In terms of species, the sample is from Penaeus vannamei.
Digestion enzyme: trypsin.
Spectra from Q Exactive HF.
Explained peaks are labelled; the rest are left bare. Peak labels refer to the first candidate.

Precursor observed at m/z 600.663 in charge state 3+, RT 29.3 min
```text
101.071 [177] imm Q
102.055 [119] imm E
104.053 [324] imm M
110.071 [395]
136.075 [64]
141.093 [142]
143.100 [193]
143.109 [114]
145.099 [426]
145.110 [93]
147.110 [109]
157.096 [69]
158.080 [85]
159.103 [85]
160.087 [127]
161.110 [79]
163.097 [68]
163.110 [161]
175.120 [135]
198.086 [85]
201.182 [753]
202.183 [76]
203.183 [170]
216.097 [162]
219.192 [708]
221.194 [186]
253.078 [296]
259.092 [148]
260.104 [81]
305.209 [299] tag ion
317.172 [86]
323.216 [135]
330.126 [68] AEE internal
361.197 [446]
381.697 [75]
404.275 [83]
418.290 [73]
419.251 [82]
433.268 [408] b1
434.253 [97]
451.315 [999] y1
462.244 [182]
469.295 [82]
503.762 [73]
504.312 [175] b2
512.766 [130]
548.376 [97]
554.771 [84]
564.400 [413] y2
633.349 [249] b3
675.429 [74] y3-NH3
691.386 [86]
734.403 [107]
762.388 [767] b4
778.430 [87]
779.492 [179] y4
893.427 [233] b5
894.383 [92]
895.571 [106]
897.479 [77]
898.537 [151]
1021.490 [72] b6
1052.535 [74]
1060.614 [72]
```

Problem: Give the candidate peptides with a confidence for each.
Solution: (itraq8)-QAEEMQSQLK(itraq8)
Match confidence: 0.99